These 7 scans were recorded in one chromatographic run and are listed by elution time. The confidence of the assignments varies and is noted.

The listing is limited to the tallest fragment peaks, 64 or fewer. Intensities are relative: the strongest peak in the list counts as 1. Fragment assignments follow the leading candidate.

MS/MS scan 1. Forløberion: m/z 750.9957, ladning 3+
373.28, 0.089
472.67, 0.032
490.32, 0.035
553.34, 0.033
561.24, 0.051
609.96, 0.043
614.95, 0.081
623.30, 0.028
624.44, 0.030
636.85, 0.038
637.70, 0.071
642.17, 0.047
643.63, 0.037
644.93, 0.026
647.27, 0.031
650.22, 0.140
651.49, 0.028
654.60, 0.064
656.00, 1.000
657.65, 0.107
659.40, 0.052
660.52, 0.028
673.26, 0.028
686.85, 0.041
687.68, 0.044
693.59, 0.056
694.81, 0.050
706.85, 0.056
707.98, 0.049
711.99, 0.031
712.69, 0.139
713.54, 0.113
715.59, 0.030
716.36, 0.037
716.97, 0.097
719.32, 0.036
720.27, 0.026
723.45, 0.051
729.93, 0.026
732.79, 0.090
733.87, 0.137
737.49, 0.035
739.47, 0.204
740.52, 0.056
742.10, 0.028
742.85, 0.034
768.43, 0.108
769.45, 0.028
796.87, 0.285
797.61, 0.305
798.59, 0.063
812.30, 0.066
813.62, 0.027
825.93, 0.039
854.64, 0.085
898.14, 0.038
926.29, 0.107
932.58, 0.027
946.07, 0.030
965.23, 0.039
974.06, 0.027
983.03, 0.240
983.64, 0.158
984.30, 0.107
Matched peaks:
y14^2: 768.43
y15^2: 796.87
y16^2: 854.64
y18^2: 926.29
y19^2: 983.03
y21^3: 712.69
b8: 716.36
Shortlist:
#1 DGNP[Oxidation]GSDGP[Oxidation]P[Oxidation]GRDGQP[Oxidation]GHKGER (more likely than not)
#2 DGNP[Oxidation]GSDGPP[Oxidation]GRDGQP[Oxidation]GH[Oxidation]KGER (less likely)
The peaks do not settle the modification site.

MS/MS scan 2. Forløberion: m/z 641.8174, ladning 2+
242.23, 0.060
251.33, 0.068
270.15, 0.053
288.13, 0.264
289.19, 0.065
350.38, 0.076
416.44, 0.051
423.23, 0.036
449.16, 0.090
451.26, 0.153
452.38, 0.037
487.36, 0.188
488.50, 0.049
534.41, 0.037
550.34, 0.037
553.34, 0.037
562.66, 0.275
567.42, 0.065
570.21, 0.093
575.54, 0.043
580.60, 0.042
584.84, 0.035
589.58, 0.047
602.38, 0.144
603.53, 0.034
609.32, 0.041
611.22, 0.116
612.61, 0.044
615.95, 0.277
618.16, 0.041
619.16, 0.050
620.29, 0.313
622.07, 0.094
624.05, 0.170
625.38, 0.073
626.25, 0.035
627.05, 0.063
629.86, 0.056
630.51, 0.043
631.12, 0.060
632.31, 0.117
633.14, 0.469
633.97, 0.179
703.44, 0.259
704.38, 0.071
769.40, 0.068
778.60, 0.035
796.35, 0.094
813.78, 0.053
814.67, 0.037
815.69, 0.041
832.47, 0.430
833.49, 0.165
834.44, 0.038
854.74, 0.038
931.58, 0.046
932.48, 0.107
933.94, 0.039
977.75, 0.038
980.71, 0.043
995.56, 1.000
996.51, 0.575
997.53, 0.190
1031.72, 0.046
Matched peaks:
y3: 416.44
y4: 487.36
y5: 602.38
y6: 703.44
y7: 832.47
y8: 995.56
b2: 288.13
b3: 451.26
b6: 796.35
b2-H2O: 270.15
a3: 423.23
precursor-H2O^2: 633.14
b3 13C: 452.38
y4 13C: 488.50
y5 13C: 603.53
y6 13C: 704.38
y7 13C: 833.49
y8 13C: 996.51
Shortlist:
#1 TK[Carboxymethyl]YETDAIQR (more likely than not)

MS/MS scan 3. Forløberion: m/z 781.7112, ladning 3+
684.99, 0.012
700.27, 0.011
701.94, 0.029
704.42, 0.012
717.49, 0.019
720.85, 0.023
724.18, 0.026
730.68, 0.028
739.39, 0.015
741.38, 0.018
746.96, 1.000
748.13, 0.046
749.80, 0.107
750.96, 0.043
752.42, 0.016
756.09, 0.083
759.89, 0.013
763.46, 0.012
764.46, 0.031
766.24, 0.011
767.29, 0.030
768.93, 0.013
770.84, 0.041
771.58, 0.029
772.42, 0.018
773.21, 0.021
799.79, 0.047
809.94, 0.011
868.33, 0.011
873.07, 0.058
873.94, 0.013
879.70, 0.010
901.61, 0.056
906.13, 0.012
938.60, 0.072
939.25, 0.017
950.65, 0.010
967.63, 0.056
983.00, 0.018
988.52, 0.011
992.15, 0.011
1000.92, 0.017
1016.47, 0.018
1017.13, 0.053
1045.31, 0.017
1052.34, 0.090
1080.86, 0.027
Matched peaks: -
Shortlist: unidentified

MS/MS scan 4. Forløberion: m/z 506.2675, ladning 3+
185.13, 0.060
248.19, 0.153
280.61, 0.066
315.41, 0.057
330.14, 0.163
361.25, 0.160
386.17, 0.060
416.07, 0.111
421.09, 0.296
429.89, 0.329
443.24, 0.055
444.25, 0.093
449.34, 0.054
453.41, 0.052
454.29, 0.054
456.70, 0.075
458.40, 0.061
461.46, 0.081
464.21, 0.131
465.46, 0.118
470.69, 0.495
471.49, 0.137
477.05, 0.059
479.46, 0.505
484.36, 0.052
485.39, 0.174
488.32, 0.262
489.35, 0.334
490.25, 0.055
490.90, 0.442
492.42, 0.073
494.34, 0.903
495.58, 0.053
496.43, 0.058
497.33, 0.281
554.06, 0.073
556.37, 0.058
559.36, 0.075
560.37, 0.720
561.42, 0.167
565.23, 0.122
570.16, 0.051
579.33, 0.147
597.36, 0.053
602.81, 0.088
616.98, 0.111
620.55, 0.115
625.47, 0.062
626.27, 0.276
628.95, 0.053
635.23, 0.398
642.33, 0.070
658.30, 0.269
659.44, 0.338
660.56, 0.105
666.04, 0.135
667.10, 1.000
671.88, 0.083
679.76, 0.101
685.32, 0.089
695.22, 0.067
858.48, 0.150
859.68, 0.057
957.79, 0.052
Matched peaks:
y2: 361.25
y3: 489.35
y4: 560.37
y5: 659.44
y10^3: 416.07
y11^2: 667.10
b2: 185.13
b8: 858.48
b8^2: 429.89
b9^2: 479.46
b12^2: 671.88
y3 13C: 490.25
y4 13C: 561.42
y5 13C: 660.56
b8 13C: 859.68
Shortlist:
#1 ALSK[Carbamidomethyl]ANSEVAQWR (about even)
#2 ALSKANSE[Carbamidomethyl]VAQWR (less likely)
The peaks do not settle the modification site.

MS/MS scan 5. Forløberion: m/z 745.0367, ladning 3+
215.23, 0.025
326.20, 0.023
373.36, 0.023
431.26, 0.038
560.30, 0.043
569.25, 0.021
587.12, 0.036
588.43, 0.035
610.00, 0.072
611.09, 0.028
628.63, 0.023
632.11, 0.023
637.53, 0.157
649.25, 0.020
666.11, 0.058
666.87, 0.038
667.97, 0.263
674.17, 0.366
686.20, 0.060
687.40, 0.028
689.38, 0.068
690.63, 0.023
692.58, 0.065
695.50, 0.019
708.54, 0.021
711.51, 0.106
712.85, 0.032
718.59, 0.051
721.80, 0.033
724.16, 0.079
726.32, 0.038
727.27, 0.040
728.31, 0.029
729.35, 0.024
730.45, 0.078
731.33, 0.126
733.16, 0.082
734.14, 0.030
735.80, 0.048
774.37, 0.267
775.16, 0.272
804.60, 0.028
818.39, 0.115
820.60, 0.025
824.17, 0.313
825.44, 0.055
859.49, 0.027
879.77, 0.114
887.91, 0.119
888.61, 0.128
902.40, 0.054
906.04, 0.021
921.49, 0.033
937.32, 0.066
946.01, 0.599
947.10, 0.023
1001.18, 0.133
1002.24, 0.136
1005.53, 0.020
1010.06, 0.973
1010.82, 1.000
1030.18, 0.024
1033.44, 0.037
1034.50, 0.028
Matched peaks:
y3: 431.26
y4: 560.30
y5: 689.38
y6: 818.39
y9^2: 610.00
y11^2: 731.33
y12^2: 774.37
y13^2: 824.17
y14^2: 887.91
y16^2: 1010.06
y17^3: 711.51
b2: 215.23
b5: 587.12
b6: 686.20
b8: 902.40
b12^2: 708.54
y16-H2O^2: 1001.18
b3-H2O: 326.20
b5-H2O: 569.25
b6 13C: 687.40
Shortlist:
#1 TLEDQVSELK[Carbamyl]TKEEEQQR (about even)
#2 TLEDQVSELKTK[Carbamyl]EEEQQR (less likely)
The peaks do not settle the modification site.

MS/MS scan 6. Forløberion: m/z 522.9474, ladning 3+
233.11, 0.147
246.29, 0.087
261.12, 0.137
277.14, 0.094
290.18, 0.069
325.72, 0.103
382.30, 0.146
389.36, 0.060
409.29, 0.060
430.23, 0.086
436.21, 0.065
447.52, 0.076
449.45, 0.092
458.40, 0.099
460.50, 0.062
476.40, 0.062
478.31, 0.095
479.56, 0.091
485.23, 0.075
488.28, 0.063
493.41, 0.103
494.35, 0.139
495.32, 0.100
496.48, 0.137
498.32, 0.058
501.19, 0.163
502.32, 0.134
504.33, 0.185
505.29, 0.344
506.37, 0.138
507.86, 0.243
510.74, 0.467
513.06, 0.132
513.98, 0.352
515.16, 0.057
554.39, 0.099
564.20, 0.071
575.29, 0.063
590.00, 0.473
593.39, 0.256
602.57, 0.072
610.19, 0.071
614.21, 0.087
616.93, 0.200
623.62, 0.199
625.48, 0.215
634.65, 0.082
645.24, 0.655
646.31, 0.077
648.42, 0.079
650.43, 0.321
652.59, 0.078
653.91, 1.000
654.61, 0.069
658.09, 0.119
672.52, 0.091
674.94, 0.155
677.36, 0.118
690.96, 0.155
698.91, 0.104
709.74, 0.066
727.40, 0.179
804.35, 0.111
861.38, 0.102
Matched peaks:
y5: 650.43
y6^2: 382.30
y9^2: 554.39
y10^2: 590.00
y11^2: 653.91
y12^2: 727.40
b2: 261.12
b3: 389.36
b5: 575.29
b7: 804.35
b9^2: 507.86
a2: 233.11
Shortlist:
#1 LFQADNDLPVH[Carbamidomethyl]LK (more likely than not)
#2 LFQADNDLPVHLK[Carbamidomethyl] (less likely)
The peaks do not settle the modification site.

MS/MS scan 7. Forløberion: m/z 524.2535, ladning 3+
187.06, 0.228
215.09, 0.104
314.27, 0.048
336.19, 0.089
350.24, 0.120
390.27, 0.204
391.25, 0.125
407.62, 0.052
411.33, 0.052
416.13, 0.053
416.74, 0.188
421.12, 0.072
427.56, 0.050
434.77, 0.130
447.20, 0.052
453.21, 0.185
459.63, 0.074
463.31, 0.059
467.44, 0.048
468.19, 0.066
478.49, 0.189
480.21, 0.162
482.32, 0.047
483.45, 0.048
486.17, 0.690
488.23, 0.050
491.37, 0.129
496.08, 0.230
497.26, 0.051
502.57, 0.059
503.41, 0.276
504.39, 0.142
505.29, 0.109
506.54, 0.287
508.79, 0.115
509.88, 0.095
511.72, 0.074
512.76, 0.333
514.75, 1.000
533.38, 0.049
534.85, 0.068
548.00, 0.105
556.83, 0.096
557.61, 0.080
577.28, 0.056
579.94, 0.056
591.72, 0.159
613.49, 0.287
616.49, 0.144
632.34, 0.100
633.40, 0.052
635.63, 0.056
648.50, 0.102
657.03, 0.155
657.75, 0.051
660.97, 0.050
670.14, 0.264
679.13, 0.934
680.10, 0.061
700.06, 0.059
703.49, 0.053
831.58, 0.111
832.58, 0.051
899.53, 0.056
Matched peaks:
y3: 390.27
y4: 503.41
y5: 616.49
y6: 703.49
y9^2: 556.83
y10^2: 613.49
y11^2: 679.13
b2: 215.09
b7^2: 434.77
b8^2: 478.49
b9^2: 534.85
b10^2: 591.72
y9-H2O^2: 548.00
y11-H2O^2: 670.14
Shortlist:
#1 DVMLEELSLLTNR with a calcium ion in place of two protons (+37.947 Da); the site is not settled (highly likely)

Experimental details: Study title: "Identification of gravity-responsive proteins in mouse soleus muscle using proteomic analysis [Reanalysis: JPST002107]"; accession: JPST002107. The biological source of the sample is Mus musculus. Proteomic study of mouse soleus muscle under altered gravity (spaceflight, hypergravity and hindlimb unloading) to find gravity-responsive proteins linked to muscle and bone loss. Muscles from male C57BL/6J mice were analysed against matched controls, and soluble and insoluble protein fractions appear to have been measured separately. Soleus muscle proteins, apparently split into soluble and insoluble fractions, tryptic digestion, LC-MS/MS data-dependent acquisition on LTQ Orbitrap Elite; Mascot search against UniProt, 1% FDR; label-free quantification in Progenesis. The sample: strain: C57BL/6J; material: soleus muscle; treatment: hypergravity. Proteins were cut into peptides with trypsin. Which instrument? LTQ Orbitrap Elite. MS2 resolution: low (0.5 m/z tolerance).